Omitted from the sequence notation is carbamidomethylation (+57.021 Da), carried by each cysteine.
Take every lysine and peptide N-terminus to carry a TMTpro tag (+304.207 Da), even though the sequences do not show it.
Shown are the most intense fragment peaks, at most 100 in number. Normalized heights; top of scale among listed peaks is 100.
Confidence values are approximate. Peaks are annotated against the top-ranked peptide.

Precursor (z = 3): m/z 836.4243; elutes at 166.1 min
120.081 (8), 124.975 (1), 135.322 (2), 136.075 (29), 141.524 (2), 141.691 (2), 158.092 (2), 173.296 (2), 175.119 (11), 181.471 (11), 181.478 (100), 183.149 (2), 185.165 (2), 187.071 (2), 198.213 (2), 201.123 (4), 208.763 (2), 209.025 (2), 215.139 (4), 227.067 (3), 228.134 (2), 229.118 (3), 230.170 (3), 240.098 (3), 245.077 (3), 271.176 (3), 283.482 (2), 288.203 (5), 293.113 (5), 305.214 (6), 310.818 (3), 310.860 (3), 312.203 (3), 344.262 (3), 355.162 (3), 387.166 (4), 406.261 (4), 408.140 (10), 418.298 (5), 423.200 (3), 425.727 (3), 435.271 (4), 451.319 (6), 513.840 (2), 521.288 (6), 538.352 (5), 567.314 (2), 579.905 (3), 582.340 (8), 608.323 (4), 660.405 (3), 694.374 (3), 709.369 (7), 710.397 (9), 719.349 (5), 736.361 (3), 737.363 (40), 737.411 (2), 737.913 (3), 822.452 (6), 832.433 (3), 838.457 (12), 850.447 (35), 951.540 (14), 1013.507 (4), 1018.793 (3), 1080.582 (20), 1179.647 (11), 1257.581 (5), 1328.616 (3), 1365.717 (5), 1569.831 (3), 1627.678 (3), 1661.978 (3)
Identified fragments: y1 +R at 175.119, y2 +I at 288.203, y3 +F at 435.271, y4 +F at 582.340, y5 +Q at 710.397, y6 +Q at 838.457, y7 +L at 951.540, y8 +E at 1080.582, y9 +V at 1179.647, y11 +DA at 1365.717, b1 +T at 406.261, b2 +D at 521.288, b3 +S at 608.323, b4 +E at 737.363, b5 +I at 850.447, b6 +Y at 1013.507, b8 +ED at 1257.581, b9 +A at 1328.616, y1-17 at 158.092, y2-17 at 271.176, b4-18 at 719.349, b5-18 at 832.433, a4 at 709.369, a5 at 822.452, internal-DA at 187.071, internal-VE-28 at 201.123, internal-ED-18 at 227.067, internal-VE at 229.118, internal-ED at 245.077, internal-YE at 293.113, internal-YED at 408.140, internal-QFF at 423.200, imm. F at 120.081, imm. Y at 136.075, cleaved tag at 305.214
Suggested sequence: TDSEIYEDAVELQQFFIR (high, 99%)
Modified residues: only the fixed ones | Theoretical neutral mass: 2506.2552 Da | Precursor error: -1.7 ppm | Protein match: Protein polybromo-1 (Pbrm1, Q8BSQ9) | Order not shown by the fragments: none

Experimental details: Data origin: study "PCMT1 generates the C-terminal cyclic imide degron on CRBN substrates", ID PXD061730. The study covers Homo sapiens and Mus musculus. Experimental condition: run type: fraction series; material: hippocampus; tmt channels: wild type and Crbn knockout mice (4 each); fraction: 4. Protease used: trypsin. For these measurements the instrument was Orbitrap Eclipse and fragmentation was done by HCD.